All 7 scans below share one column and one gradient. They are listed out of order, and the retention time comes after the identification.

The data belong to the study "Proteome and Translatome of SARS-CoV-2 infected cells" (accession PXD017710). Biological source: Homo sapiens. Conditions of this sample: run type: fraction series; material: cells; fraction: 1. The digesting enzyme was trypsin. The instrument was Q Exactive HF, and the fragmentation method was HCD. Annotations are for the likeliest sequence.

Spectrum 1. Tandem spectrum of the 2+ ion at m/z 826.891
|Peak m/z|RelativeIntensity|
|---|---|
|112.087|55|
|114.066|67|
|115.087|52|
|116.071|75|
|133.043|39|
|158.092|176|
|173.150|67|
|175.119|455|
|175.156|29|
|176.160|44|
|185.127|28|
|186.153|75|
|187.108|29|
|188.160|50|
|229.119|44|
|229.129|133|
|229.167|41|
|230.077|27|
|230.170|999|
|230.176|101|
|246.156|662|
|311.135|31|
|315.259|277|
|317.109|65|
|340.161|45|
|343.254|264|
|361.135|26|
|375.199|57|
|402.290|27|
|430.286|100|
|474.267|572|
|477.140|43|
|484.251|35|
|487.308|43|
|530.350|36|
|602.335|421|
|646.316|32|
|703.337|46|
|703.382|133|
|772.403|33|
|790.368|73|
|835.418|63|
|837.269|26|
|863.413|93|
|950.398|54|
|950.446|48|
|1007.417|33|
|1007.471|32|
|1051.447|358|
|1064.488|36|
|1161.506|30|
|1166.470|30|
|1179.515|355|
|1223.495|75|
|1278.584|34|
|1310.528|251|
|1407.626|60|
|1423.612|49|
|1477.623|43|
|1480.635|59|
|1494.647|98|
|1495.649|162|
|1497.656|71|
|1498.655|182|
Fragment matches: 175.119 y1, 246.156 y2, 375.199 y3, 474.267 y4, 646.316 y6, 703.337 y7, 790.368 y8, 950.398 y9, 1051.447 y10, 1166.470 y11, 1223.495 y12, 1310.528 y13, 343.254 b1, 430.286 b2, 487.308 b3, 602.335 b4, 703.382 b5, 863.413 b6, 950.446 b7, 1007.471 b8, 1064.488 b9, 1179.515 b10, 1278.584 b11, 1407.626 b12, 158.092 y1-NH3, 229.129 y2-NH3, 1161.506 b10-H2O, 315.259 a1, 402.290 a2, 835.418 a6, 229.119 internal VE, 230.077 internal GGD, 317.109 internal SGGD, 361.135 internal SGDT, 112.087 imm. R-NH3, 133.043 imm. C(cam), 230.170 intact tag
Candidate: (tmt)-ISGDTC(cam)SGGDVEAR
Estimated confidence: 99%
RT: 23.7 min

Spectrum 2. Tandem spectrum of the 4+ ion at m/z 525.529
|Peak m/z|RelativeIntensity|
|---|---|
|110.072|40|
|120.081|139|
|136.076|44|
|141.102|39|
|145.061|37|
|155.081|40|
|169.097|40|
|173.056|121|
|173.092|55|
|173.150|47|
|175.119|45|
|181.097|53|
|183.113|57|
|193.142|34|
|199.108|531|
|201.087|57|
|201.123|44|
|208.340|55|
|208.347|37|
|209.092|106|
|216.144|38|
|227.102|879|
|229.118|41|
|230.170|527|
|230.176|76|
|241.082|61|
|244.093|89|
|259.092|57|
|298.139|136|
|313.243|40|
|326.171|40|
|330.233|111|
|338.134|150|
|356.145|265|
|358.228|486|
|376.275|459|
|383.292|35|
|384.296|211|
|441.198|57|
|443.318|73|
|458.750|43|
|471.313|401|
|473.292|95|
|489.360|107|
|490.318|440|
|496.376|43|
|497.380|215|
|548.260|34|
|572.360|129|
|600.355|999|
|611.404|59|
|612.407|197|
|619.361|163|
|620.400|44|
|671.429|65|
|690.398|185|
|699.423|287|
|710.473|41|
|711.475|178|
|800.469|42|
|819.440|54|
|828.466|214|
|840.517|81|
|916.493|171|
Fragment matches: 376.275 y1, 490.318 y2, 619.361 y3, 690.398 y4, 819.440 y5, 916.493 y6, 458.750 y6++, 358.228 b1, 471.313 b2, 600.355 b3, 699.423 b4, 828.466 b5, 473.292 y2-NH3, 330.233 a1, 443.318 a2, 572.360 a3, 671.429 a4, 800.469 a5, 173.092 internal EA-CO, 199.108 internal EP-CO, 201.087 internal EA, 201.123 internal EV-CO, 209.092 internal EP-H2O, 227.102 internal EP, 229.118 internal EV, 241.082 internal EE-H2O, 244.093 internal EN, 259.092 internal EE, 298.139 internal PEA, 326.171 internal VEP, 338.134 internal EPE-H2O, 356.145 internal EPE, 230.170 intact tag
Candidate: (tmt)-QLEVEPEEPEAENK(tmt)
Estimated confidence: 99%
RT: 58.6 min

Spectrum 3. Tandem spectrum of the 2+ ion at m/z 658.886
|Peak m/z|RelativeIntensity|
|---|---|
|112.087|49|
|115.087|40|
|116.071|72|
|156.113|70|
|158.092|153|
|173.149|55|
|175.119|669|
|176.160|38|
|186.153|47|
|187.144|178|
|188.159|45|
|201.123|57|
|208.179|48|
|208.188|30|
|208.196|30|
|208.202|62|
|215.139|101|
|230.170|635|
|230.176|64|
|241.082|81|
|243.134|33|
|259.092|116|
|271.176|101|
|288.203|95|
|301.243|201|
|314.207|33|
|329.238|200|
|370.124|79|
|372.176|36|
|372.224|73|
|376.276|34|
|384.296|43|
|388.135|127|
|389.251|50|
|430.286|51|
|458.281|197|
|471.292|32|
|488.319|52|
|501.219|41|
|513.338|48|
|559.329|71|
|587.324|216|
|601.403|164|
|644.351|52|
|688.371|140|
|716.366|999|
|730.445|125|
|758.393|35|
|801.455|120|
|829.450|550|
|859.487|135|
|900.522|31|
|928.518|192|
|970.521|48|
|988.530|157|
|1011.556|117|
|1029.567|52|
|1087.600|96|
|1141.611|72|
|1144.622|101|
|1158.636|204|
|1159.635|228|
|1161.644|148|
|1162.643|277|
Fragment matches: 175.119 y1, 288.203 y2, 389.251 y3, 488.319 y4, 601.403 y5, 730.445 y6, 859.487 y7, 988.530 y8, 329.238 b1, 458.281 b2, 587.324 b3, 716.366 b4, 829.450 b5, 928.518 b6, 1029.567 b7, 158.092 y1-NH3, 271.176 y2-NH3, 372.224 y3-NH3, 471.292 y4-NH3, 970.521 y8-H2O, 1011.556 b7-H2O, 301.243 a1, 430.286 a2, 559.329 a3, 688.371 a4, 801.455 a5, 900.522 a6, 187.144 internal TL-CO, 201.123 internal VT, 215.139 internal TL, 241.082 internal EE-H2O, 243.134 internal EI, 259.092 internal EE, 314.207 internal IVT, 370.124 internal EEE-H2O, 372.176 internal EEI, 388.135 internal EEE, 501.219 internal EEEI, 112.087 imm. R-NH3, 230.170 intact tag
Candidate: (tmt)-VEEEIVTLR
Estimated confidence: 99%
RT: 72.8 min

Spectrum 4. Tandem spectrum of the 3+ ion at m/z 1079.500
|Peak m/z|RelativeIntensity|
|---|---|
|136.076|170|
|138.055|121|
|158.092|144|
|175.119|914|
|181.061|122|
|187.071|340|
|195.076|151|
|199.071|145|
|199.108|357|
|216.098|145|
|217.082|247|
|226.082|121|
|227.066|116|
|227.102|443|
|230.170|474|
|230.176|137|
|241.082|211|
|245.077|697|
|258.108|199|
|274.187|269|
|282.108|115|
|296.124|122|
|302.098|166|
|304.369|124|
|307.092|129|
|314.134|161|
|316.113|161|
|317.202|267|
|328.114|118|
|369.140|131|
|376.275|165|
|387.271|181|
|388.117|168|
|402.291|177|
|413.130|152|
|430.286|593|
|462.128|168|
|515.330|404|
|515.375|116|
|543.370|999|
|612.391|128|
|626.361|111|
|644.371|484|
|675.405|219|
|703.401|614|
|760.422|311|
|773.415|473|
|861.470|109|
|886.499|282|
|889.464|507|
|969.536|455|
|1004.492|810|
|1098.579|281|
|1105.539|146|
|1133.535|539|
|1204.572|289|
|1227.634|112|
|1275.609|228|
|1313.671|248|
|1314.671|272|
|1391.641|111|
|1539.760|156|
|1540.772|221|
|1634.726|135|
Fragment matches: 175.119 y1, 274.187 y2, 387.271 y3, 515.330 y4, 644.371 y5, 773.415 y6, 886.499 y7, 317.202 b1, 430.286 b2, 543.370 b3, 703.401 b4, 760.422 b5, 889.464 b6, 1004.492 b7, 1133.535 b8, 1204.572 b9, 1275.609 b10, 158.092 y1-NH3, 626.361 y5-H2O, 969.536 y8-CH4SO, 1098.579 y9-CH4SO, 1313.671 y11-CH4SO, 1539.760 y13-CH4SO, 402.291 a2, 515.375 a3, 675.405 a4, 861.470 a6, 1105.539 a8, 187.071 internal GE, 199.071 internal ES-H2O, 199.108 internal PE-CO, 216.098 internal SQ, 217.082 internal ES, 227.066 internal ED-H2O, 227.102 internal PE, 245.077 internal ED, 258.108 internal QE, 296.124 internal PES-H2O, 302.098 internal GED, 314.134 internal PES, 316.113 internal DEA, 462.128 internal C(cam)GED, 230.170 intact tag, 1314.671 y11-CH4SO isotope, 1540.772 y13-CH4SO isotope
Candidate: (tmt)-SLLC(cam)GEDEAADENPESQEM(ox)LEEQLVR
Estimated confidence: 99%
RT: 98.5 min

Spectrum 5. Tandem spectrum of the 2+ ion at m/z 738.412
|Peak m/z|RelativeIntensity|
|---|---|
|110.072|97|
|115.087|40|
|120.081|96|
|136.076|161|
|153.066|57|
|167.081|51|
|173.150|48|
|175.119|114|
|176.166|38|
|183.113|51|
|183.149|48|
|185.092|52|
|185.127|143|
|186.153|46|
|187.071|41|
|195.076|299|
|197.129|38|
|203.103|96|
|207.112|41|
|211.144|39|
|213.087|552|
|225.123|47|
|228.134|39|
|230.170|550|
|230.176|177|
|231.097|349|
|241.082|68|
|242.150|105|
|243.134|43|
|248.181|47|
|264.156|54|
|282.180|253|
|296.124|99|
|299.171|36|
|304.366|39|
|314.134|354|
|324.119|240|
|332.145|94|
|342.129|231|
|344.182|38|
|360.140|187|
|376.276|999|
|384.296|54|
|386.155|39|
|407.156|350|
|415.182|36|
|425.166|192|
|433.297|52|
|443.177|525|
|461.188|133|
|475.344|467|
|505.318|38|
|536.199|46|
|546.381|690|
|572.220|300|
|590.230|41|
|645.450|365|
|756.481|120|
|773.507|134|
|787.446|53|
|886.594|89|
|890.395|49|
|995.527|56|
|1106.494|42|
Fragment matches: 376.276 y1, 475.344 y2, 546.381 y3, 645.450 y4, 773.507 y5, 886.594 y6, 231.097 b2, 360.140 b3, 461.188 b4, 590.230 b5, 756.481 y5-NH3, 213.087 b2-H2O, 342.129 b3-H2O, 443.177 b4-H2O, 572.220 b5-H2O, 203.103 a2, 332.145 a3, 225.123 internal EL-H2O, 228.134 internal QV, 242.150 internal LQ, 243.134 internal EL, 299.171 internal QVA, 344.182 internal TEL, 230.170 intact tag
Candidate: (ac)-STETELQVAVK(tmt)
Estimated confidence: 99%
RT: 74.7 min

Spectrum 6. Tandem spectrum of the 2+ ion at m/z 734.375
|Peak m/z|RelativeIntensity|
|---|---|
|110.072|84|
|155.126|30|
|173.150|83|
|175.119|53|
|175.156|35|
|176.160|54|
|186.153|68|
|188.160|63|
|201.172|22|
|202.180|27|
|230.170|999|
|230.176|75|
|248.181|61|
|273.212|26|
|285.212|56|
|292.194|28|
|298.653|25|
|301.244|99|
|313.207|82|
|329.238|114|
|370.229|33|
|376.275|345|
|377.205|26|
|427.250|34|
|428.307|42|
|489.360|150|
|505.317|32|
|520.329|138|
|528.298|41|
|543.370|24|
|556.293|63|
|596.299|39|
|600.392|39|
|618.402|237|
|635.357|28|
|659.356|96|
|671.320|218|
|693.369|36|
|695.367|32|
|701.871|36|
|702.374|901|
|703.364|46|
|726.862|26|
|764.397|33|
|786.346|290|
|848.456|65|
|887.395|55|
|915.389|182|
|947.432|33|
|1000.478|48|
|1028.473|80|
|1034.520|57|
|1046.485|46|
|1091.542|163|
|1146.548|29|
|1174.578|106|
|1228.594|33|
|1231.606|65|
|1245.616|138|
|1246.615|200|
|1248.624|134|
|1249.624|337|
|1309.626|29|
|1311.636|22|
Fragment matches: 376.275 y1, 489.360 y2, 618.402 y3, 848.456 y5, 1034.520 y7, 1091.542 y8, 377.205 b1, 600.392 y3-H2O, 370.229 b2-CH4SO, 427.250 b3-CH4SO, 556.293 b4-CH4SO, 671.320 b5-CH4SO, 786.346 b6-CH4SO, 915.389 b7-CH4SO, 1028.473 b8-CH4SO, 702.374 precursor-CH4SO++, 230.170 intact tag
Candidate: (tmt)-M(ox)GGEDDELK(tmt)
Estimated confidence: 99%
RT: 27.8 min

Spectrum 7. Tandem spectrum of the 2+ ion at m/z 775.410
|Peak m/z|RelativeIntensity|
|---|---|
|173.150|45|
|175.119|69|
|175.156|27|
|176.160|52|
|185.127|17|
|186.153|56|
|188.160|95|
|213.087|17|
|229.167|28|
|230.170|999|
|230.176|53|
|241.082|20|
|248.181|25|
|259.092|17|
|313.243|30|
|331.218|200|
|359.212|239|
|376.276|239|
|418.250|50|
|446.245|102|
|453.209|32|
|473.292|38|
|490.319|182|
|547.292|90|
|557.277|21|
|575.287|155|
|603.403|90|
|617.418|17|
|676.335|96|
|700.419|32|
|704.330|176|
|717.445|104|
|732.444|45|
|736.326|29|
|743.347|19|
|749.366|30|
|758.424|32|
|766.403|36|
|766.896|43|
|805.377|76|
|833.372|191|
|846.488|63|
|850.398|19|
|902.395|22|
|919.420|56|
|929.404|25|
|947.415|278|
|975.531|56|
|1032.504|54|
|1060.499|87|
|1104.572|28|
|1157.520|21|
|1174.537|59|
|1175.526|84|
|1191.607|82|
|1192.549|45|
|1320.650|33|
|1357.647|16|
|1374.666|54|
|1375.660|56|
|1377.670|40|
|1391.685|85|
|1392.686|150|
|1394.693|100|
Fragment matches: 376.276 y1, 490.319 y2, 603.403 y3, 717.445 y4, 846.488 y5, 975.531 y6, 1104.572 y7, 1191.607 y8, 359.212 b1, 446.245 b2, 575.287 b3, 704.330 b4, 833.372 b5, 947.415 b6, 1060.499 b7, 1174.537 b8, 473.292 y2-NH3, 700.419 y4-NH3, 557.277 b3-H2O, 929.404 b6-H2O, 1157.520 b8-NH3, 331.218 a1, 418.250 a2, 547.292 a3, 676.335 a4, 805.377 a5, 919.420 a6, 1032.504 a7, 766.403 precursor-H2O++, 766.896 precursor-NH3++, 241.082 internal EE-H2O, 259.092 internal EE, 230.170 intact tag
Candidate: (tmt)-ESEEENLNK(tmt)
Estimated confidence: 99%
RT: 26.1 min